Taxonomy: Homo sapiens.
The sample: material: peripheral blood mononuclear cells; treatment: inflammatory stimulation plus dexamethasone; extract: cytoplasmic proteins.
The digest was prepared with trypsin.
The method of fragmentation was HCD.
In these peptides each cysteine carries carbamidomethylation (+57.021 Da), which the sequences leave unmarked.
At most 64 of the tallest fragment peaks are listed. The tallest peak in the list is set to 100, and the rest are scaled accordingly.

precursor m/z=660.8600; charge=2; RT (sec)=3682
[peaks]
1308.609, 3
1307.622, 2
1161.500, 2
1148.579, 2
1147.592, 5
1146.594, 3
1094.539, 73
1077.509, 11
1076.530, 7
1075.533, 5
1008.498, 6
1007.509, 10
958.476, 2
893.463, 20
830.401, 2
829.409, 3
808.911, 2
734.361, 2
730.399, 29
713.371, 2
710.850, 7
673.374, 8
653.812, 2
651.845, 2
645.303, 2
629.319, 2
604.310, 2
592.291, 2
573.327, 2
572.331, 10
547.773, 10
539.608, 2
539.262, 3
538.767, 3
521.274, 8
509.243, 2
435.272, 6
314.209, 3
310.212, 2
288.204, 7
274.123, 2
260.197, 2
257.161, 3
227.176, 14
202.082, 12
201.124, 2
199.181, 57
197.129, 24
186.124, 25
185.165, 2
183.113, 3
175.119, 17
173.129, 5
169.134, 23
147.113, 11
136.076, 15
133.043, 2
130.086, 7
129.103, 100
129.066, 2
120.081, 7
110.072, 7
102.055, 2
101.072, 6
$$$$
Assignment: LISNYGTHFIR
Estimated confidence: very strong, 99%
Mods: none | Matched intensity: 55% | Source protein: Perforin-1 (PRF1, P14222) | Organism: Homo sapiens | Residues whose order the peaks leave open: none
Assignments:
175.119 → y1
288.204 → y2
435.272 → y3
572.331 → y4
673.374 → y5
730.399 → y6
893.463 → y7
1007.509 → y8
1094.539 → y9
547.773 → y9^2
604.310 → y10^2
227.176 → b2
314.209 → b3
1146.594 → b10
713.371 → y6-NH3
1076.530 → y9-H2O
1077.509 → y9-NH3
538.767 → y9-H2O^2
539.262 → y9-NH3^2
199.181 → a2
173.129 → internal-IS-CO
183.113 → internal-IS-H2O
201.124 → internal-IS
202.082 → internal-SN
110.072 → Imm-H
120.081 → Imm-F
136.076 → Imm-Y